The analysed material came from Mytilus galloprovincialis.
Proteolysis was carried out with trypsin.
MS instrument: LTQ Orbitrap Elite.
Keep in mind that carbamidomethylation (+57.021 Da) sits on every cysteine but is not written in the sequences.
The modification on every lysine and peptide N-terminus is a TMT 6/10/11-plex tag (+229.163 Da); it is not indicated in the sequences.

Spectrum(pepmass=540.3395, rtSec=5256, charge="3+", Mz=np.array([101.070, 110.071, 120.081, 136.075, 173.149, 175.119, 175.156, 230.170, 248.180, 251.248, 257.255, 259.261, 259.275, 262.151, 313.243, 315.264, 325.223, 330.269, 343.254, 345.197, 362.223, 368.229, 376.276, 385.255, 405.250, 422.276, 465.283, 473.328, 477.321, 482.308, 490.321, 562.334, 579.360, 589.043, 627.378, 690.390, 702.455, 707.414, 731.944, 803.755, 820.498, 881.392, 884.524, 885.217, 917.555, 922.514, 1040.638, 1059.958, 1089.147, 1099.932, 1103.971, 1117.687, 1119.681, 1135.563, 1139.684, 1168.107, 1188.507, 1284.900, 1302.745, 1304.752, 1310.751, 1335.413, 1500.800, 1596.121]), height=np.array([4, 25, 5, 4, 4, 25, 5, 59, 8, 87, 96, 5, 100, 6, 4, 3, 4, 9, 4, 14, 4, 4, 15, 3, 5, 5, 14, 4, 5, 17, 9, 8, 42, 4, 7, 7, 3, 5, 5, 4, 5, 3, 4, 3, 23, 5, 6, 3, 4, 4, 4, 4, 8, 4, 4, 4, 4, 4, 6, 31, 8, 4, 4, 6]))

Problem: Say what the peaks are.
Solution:
ion	m/z
y1+	175.119
y3+	385.255
y4+	482.308
y5+	579.360
y6+	707.414
y7+	820.498
y8+	917.555
b1+	345.197
b2+	702.455
y3-NH3+	368.229
y4-NH3+	465.283
y5-NH3+	562.334
y6-NH3+	690.390
b6-H2O+	1119.681
int. PPPL	405.250
Imm-Q	101.070
intact tag	230.170

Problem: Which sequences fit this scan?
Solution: DKPLQPPPLR
How sure: confident

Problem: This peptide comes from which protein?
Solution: Adenylate/nucleoside-diphosphate kinase (MGAL_10B006334, A0A8B6FU46), residues 425 to 434.